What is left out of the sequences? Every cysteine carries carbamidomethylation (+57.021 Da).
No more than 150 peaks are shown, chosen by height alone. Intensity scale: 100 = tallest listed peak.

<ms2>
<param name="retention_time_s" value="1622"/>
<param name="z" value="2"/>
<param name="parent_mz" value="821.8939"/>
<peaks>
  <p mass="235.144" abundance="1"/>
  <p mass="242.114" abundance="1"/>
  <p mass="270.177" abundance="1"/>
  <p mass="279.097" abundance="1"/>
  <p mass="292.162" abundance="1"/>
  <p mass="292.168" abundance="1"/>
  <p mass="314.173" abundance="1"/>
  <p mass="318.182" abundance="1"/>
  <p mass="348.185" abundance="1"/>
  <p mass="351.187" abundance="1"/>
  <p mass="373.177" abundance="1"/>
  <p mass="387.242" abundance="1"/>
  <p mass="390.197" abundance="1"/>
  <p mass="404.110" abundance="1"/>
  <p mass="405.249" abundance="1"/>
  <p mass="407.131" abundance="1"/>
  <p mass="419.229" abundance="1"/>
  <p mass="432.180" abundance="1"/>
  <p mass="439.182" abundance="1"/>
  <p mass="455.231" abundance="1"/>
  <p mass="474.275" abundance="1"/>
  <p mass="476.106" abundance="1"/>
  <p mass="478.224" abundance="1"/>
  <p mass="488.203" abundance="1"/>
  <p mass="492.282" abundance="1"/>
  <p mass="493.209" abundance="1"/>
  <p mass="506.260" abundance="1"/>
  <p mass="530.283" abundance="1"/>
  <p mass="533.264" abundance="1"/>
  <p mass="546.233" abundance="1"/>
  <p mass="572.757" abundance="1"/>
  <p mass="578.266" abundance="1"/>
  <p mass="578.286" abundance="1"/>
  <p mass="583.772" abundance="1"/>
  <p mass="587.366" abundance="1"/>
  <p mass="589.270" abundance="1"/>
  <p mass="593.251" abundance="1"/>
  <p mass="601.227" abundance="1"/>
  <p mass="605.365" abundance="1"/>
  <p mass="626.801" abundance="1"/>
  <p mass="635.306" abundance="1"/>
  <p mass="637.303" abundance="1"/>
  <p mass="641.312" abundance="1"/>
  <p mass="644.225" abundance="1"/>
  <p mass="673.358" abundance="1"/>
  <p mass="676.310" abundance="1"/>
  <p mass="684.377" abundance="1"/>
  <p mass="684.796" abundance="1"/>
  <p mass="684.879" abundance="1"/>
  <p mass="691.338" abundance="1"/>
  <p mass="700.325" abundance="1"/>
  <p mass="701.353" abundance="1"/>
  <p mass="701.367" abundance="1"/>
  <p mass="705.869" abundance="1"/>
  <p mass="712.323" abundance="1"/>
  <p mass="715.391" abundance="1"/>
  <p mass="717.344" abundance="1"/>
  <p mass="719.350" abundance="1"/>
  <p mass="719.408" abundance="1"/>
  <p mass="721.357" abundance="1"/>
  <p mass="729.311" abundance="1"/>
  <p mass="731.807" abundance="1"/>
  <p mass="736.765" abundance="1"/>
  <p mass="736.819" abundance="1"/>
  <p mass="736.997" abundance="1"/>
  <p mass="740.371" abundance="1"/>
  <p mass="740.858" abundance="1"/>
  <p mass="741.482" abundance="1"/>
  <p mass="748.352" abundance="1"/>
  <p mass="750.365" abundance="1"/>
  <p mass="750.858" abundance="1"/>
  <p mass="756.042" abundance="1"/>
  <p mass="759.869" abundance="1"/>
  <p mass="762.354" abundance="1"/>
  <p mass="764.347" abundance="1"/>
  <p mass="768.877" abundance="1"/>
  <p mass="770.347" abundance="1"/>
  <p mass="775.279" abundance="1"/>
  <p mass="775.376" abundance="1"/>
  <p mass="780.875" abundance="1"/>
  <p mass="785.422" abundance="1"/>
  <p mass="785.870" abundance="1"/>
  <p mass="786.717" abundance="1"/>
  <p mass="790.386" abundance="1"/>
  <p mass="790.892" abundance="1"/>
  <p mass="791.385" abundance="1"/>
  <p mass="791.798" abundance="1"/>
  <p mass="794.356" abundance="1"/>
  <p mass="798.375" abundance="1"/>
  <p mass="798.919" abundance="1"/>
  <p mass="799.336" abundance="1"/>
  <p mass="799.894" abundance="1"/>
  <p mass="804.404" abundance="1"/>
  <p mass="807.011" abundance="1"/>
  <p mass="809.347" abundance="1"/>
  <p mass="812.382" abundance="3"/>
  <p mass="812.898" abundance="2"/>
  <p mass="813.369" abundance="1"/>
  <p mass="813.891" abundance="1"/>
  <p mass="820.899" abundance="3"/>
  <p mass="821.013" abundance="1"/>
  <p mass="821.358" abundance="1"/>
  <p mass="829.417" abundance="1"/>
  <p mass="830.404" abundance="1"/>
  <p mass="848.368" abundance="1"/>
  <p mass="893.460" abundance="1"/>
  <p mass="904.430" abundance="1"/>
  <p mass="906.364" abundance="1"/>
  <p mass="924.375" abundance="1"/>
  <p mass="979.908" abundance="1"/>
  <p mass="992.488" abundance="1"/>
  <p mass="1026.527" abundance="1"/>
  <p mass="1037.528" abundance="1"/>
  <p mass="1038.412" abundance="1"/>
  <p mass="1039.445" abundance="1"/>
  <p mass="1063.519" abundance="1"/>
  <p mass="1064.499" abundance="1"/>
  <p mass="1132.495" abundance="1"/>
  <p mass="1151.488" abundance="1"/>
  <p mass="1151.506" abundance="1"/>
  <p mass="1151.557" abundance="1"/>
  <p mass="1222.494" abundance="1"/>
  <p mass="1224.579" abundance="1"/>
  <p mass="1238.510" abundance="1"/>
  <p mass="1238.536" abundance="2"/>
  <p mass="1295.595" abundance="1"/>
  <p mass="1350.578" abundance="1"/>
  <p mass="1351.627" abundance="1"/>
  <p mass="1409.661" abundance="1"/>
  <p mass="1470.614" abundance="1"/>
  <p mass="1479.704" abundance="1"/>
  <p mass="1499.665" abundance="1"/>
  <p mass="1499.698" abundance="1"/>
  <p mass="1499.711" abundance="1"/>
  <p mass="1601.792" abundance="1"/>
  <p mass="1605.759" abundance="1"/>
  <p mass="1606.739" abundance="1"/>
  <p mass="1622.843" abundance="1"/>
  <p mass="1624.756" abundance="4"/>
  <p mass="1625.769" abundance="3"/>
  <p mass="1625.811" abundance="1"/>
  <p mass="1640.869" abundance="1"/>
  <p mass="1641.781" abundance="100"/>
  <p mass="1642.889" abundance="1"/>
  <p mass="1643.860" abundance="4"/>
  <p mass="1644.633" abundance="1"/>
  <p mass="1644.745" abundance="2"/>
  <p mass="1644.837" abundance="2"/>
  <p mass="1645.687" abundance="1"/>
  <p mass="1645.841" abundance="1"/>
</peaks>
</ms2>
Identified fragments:
348.185 y3
419.229 y4
506.260 y5
635.306 y6
764.347 y7
924.375 y8
1038.412 y9
1151.506 y10
1238.536 y11
1351.627 y12
676.310 y12++
1479.704 y13
740.371 y13++
292.168 b2
405.249 b3
492.282 b4
605.365 b5
719.408 b6
1224.579 b10
1295.595 b11
906.364 y8-H2O
387.242 b3-H2O
474.275 b4-H2O
587.366 b5-H2O
812.898 precursor-H2O++
813.369 precursor-NH3++
Likeliest peptide: YKISLNCEESASNK (0.90)
Mass error: +3.9 ppm | Share of listed intensity explained: 10% | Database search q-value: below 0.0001 | Neutral mass: 1641.773 Da

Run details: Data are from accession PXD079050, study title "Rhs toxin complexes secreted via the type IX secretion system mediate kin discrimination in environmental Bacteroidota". Sample source (organism): Chryseobacterium nematophagum. For digestion, trypsin was used. Acquisition instrument: timsTOF HT.